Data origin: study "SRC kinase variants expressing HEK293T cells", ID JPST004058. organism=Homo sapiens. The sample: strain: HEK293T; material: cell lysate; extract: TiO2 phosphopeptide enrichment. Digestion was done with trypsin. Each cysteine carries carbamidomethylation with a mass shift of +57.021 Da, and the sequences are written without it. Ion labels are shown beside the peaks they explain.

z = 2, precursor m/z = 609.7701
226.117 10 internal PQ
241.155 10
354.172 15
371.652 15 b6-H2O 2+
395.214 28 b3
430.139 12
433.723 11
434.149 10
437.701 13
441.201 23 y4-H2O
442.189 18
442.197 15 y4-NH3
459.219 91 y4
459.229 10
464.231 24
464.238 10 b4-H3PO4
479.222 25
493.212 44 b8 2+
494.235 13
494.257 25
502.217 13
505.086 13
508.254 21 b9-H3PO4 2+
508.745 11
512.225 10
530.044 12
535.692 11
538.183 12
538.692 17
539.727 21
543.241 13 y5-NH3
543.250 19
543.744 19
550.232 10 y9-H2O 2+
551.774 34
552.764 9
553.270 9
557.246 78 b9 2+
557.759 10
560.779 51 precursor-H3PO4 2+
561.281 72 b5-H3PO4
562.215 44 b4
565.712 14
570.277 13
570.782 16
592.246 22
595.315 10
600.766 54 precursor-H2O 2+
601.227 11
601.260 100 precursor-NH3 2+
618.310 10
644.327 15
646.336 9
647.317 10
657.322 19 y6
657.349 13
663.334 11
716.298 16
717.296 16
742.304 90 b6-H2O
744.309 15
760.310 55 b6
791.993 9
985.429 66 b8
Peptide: TRHS[+79.9663]PTPQQS
Probability correct: 98%
Modified residues: phosphorylation on S4
Formula: C46H76N17O20P
Calculated mass: 1217.5190 Da
Precursor mass error: +5.4 ppm
Share of listed intensity explained: 60%
Cleavages seen: 5 of 9
Neutral mass: 1217.526 Da
Specificity: one end was not made by the enzyme
Stretches of unproven order: T1-H3, P5-T6, P7-Q8